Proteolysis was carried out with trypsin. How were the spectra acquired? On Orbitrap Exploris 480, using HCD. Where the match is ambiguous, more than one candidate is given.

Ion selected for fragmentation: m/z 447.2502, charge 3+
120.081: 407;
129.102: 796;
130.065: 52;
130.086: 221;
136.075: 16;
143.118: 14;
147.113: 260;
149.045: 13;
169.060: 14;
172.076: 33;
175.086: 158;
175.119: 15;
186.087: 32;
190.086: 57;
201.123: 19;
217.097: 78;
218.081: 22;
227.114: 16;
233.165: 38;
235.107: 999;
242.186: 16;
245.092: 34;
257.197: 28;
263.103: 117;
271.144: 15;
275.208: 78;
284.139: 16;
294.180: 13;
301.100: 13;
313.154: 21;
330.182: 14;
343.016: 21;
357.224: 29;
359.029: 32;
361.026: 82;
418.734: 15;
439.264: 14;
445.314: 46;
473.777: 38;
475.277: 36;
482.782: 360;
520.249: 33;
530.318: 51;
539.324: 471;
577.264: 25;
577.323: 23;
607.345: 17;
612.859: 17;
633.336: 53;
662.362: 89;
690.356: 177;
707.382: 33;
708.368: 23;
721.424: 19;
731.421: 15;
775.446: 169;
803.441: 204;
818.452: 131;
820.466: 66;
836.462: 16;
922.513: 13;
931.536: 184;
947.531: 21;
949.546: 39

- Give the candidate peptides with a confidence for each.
  * DFISRFEGLKK - very strong, 99%

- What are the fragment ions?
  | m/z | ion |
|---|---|
| 147.11 | y1 |
| 275.21 | y2 |
| 445.31 | y4 |
| 721.42 | y6 |
| 439.26 | y7^2 |
| 482.78 | y8^2 |
| 539.32 | y9^2 |
| 612.86 | y10^2 |
| 263.10 | b2 |
| 129.10 | y1-H2O |
| 130.09 | y1-NH3 |
| 257.20 | y2-H2O |
| 947.53 | y8-NH3 |
| 473.78 | y8-H2O^2 |
| 530.32 | y9-H2O^2 |
| 245.09 | b2-H2O |
| 235.11 | a2 |
| 201.12 | internal-IS |
| 242.19 | internal-LK |
| 357.22 | internal-ISR |
| 520.25 | internal-SRFE |
| 120.08 | imm F |